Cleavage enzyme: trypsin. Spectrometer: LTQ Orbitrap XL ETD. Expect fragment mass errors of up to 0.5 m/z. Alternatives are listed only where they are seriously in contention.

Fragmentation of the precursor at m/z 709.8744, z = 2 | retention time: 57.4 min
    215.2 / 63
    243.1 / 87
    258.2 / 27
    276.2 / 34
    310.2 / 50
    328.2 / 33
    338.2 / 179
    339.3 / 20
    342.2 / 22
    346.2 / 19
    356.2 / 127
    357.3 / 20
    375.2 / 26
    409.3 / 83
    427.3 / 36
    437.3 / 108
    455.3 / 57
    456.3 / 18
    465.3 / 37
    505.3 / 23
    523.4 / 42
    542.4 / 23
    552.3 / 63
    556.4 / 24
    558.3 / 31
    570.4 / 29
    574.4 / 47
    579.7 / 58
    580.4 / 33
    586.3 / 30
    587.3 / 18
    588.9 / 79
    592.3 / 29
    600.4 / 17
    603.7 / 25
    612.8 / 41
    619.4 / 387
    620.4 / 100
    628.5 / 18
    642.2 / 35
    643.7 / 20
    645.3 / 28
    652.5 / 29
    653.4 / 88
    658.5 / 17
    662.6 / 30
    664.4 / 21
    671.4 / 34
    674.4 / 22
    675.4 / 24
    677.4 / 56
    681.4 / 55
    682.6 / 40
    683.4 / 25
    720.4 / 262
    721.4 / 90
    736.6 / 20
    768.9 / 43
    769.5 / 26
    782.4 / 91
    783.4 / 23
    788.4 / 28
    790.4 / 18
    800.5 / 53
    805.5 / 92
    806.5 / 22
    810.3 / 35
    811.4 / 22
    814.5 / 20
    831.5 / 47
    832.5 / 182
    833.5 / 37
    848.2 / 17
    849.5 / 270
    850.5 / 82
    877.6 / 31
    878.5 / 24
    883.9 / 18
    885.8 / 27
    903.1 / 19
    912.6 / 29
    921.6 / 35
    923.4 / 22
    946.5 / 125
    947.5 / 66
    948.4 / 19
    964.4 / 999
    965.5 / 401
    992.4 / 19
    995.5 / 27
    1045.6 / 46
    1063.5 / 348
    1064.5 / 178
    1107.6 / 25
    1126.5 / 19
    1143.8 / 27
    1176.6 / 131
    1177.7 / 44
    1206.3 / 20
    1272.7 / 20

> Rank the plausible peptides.
#1 ELLVDETPFVEK, high, 99%

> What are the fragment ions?
y2 = 276.2, y3 = 375.2, y5 = 619.4, y6 = 720.4, y7 = 849.5, y8 = 964.4, y9 = 1063.5, y10 = 1176.6, y11++ = 645.3, b2 = 243.1, b3 = 356.2, b4 = 455.3, b5 = 570.4, b7 = 800.5, y4-NH3 = 505.3, y8-H2O = 946.5, y9-H2O = 1045.6, b3-H2O = 338.2, b4-H2O = 437.3, b5-H2O = 552.3, b6-H2O = 681.4, b7-H2O = 782.4, a2 = 215.2, a3 = 328.2, a4 = 427.3, a5 = 542.4, b3 13C = 357.3, b4 13C = 456.3, y5 13C = 620.4, y6 13C = 721.4, b7-H2O 13C = 783.4, y7 13C = 850.5, y8 13C = 965.5, y9 13C = 1064.5, y10 13C = 1177.7